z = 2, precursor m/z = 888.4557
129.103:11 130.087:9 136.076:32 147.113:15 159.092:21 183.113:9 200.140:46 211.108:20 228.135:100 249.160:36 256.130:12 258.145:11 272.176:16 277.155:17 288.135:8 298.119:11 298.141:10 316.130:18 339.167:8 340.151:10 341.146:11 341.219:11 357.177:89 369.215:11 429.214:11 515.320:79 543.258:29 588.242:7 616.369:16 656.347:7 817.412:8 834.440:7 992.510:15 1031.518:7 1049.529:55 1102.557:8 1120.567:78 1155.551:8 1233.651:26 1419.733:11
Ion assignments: y1 = 147.113, y5 = 515.320, y6 = 616.369, y7 = 834.440, y9 = 992.510, y10 = 1049.529, y11 = 1120.567, y12 = 1233.651, y13 = 1419.733, b2 = 228.135, b3 = 357.177, b4 = 543.258, b5 = 656.347, y1-H2O = 129.103, y1-NH3 = 130.087, y7-NH3 = 817.412, y10-H2O = 1031.518, y11-H2O = 1102.557, b2-NH3 = 211.108, b3-H2O = 339.167, b3-NH3 = 340.151, a2 = 200.140, PSA internal = 256.130, EW-CO internal = 288.135, EW-H2O internal = 298.119, EW internal = 316.130, PSAL internal = 369.215, LEW internal = 429.214, W immonium = 159.092
Rank 1: NLEWIAGGTW[Dioxidation]TPSALK [probable]
Theoretical neutral mass: 1774.8890 Da; Explained intensity: 82%; Bonds covered: 10 of 15; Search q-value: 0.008

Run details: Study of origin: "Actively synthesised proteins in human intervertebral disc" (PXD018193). The sample was sourced from Homo sapiens. Experimental condition: material: annulus fibrosus; clinical group: adolescent idiopathic scoliosis (young, non-degenerated); treatment: ex vivo explant culture with heavy arginine and lysine in hypoxia (1% oxygen); time: 7 days; medium: arginine- and lysine-free alpha-MEM with 10% dialysed FBS, Arg6 and Lys4. The peptides come from proteins digested with trypsin. Acquisition: HCD on Orbitrap Fusion Lumos.